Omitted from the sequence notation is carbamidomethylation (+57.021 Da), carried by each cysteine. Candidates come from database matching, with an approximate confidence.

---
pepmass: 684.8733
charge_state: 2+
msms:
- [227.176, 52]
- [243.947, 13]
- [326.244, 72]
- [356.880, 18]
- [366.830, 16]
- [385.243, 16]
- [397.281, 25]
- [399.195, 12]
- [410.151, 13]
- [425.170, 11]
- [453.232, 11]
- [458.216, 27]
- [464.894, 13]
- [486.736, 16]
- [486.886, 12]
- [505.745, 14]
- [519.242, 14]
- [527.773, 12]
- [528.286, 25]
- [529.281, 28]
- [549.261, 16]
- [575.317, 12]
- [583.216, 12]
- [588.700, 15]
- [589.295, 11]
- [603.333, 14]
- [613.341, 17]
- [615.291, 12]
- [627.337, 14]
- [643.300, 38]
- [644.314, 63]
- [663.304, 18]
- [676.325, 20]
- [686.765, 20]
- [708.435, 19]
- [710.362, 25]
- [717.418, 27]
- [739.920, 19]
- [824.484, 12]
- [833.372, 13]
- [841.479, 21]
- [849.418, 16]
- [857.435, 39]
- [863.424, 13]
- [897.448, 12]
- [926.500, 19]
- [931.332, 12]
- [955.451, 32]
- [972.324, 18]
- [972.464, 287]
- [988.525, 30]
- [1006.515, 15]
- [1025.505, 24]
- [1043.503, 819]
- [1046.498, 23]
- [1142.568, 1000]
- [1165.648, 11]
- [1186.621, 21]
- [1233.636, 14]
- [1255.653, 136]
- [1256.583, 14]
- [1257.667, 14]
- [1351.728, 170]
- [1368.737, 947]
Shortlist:
* LLVADK(+86.04)DFSFK - good
Calculated monoisotopic mass: 1367.7337 Da; Precursor error: -1.2 ppm; Share of listed intensity explained: 80%; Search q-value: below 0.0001; Measured neutral mass: 1367.732 Da; Order not fixed by the main ion series: S9-K11
Labelled peaks:
b2: 227.176
b3: 326.244
b4: 397.281
y7 2+: 486.736
y4: 528.286
b9-H2O 2+: 529.281
y5: 643.300
b6-H2O: 708.435
b7: 841.479
y6: 857.435
y7-NH3: 955.451
y7: 972.464
b8: 988.525
y8-H2O: 1025.505
y8: 1043.503
y9: 1142.568
y10: 1255.653
precursor: 1368.737

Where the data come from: Taxon: Mus musculus. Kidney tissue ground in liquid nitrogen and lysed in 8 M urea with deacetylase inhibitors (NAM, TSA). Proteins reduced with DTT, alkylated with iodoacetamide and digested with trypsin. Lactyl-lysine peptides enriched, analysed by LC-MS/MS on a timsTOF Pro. Recorded for this sample: material: kidney. Digestion enzyme: trypsin. The data come from timsTOF Pro. Multiply charged fragments may be listed at their singly charged m/z, since the data were charge-deconvoluted.